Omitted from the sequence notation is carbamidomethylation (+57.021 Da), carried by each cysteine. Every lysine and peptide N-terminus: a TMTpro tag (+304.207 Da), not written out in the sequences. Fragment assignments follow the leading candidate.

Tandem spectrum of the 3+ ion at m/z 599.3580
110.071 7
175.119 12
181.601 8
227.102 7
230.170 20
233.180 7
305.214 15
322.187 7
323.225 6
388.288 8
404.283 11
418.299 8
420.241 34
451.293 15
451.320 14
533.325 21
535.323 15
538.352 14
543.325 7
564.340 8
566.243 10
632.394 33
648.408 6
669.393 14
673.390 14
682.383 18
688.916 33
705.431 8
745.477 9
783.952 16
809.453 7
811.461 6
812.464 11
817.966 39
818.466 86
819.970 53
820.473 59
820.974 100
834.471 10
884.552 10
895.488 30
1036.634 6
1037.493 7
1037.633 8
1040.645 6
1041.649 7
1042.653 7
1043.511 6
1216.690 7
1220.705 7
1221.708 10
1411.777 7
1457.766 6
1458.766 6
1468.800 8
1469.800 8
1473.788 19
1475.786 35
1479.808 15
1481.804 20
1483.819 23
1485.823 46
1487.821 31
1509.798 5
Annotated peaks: [(305.214, "tag ion"), (420.241, "b1"), (451.293, "b5^2"), (451.320, "y1"), (533.325, "b2"), (538.352, "y2"), (564.340, "b7^2"), (632.394, "b3"), (669.393, "y3"), (688.916, "y9^2"), (745.477, "b4"), (884.552, "b5-NH3"), (895.488, "y5")]
Assignment: DIVLRPEMSK
Estimated confidence: almost certain
Chemical formula: C67[13C]14H140N16[15N]4O22S
Monoisotopic mass: 1795.0523 Da
Bond coverage: 8 of 9
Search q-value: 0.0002
Source protein: Bifunctional epoxide hydrolase 2 (Ephx2, P34914)
Organism: Mus musculus
Order not fixed by the main ion series: P6-E7

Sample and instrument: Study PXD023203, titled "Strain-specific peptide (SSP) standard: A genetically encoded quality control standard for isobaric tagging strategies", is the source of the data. The sample analysed here came from Mus musculus. Sample conditions: material: liver; mixed channels: liver from 8 mouse strains (129S1/SvImJ, A/J, C57BL/6J, CAST/EiJ, NOD/ShiLtJ, NZO/HlLtJ, PWK/PhJ, WSB/EiJ). Digested with trypsin. Instrument used: Orbitrap Eclipse. Fragmentation used: HCD.